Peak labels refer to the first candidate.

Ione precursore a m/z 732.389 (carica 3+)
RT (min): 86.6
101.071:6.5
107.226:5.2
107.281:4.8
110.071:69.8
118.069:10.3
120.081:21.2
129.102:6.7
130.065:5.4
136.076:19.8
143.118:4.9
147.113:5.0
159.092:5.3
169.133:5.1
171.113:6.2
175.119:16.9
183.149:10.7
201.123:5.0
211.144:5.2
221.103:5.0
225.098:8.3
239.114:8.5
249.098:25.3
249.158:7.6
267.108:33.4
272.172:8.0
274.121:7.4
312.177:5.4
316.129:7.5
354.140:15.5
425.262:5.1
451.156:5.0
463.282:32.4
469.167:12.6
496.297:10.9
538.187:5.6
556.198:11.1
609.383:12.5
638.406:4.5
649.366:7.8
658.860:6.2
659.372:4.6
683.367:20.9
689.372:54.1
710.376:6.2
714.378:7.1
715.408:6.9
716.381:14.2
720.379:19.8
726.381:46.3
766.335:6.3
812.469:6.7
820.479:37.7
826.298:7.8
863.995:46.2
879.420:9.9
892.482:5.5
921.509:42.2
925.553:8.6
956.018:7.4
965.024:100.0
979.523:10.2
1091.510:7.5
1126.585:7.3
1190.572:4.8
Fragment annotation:
175.119	y1
272.172	y2
638.406	y5
812.469	y7
925.553	y8
463.282	y8^2
715.408	y12^2
820.479	y14^2
863.995	y15^2
921.509	y16^2
965.024	y17^2
689.372	y18^3
267.108	b2
354.140	b3
469.167	b4
556.198	b5
766.335	b7
879.420	b8
956.018	y17-18^2
249.098	b2-18
451.156	b4-18
538.187	b5-18
239.114	a2
726.381	parent-18^3
183.149	int(PL-28)
201.123	int(IS)
211.144	int(PL)
225.098	int(HS)
110.071	Imm-H
136.076	Imm-Y
Best match: (ac)-SHSDSPLILYDISSPLRPR [almost certain, 99%]
Bond coverage: 12 of 18; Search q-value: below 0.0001; Protein match: GST N-terminal domain-containing protein (Mp_6g01520, A0AAF6BMF4); Location: 2-20

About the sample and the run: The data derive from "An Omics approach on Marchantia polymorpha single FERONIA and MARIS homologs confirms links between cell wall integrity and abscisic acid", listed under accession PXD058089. Sample origin: Marchantia polymorpha. Protease: trypsin. Which instrument and fragmentation? Q Exactive Plus and HCD.